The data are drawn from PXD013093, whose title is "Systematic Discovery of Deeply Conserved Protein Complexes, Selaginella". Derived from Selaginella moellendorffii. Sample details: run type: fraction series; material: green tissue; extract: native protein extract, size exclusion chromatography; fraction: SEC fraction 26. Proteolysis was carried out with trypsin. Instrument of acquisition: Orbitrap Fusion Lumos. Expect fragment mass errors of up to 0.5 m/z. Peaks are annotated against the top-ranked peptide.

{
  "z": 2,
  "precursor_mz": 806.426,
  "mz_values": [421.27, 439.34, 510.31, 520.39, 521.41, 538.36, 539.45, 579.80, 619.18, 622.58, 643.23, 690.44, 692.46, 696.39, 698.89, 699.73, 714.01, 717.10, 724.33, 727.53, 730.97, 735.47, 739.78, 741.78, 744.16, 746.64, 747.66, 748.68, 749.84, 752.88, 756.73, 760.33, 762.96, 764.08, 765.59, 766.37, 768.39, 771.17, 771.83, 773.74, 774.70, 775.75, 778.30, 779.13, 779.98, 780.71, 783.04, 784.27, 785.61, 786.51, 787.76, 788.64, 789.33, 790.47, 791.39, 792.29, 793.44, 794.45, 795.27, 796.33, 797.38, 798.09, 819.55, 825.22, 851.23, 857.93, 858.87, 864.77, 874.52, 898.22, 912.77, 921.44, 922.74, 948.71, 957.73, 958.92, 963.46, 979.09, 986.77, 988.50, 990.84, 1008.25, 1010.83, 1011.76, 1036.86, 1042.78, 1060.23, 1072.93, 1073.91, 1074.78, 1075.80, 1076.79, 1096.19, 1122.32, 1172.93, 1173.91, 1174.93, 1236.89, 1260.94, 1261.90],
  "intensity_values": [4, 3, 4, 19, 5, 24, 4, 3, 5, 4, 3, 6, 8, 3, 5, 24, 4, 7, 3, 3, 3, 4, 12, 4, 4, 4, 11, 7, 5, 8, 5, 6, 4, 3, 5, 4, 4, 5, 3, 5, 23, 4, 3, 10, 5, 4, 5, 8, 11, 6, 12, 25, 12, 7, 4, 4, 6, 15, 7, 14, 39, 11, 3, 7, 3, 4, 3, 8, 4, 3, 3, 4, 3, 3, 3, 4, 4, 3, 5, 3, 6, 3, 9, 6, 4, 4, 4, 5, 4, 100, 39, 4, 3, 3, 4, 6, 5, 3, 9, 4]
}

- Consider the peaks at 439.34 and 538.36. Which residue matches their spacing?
  It works out to 99.02, which fits valine (V) (residue mass 99.07).

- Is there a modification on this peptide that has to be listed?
  Yes, this peptide carries oxidation on M14.

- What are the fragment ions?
  y6	622.58
y8	864.77
y10	1074.78
y12	1260.94
y13^2+	699.73
b4	439.34
b5	538.36
b9	990.84
b5-H2O	520.39
b11-H2O	1172.93
precursor-H2O^2+	797.38
b5 13C	539.45
y10 13C	1075.80
y12 13C	1261.90

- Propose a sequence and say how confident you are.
  VDHSVPIEITVGAM(+15.99)K [0.99]

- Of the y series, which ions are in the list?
  y6, y8, y10, y12 and y13.

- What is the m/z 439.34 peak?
  That's b4 at m/z 439.34, in other words the first 4 residues (VDHS), charge 1+.

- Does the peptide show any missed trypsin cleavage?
  No.

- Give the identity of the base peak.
  The ion y10 accounts for m/z 1074.78: the last 10 residues (PIEITVGAMK), charge 1+.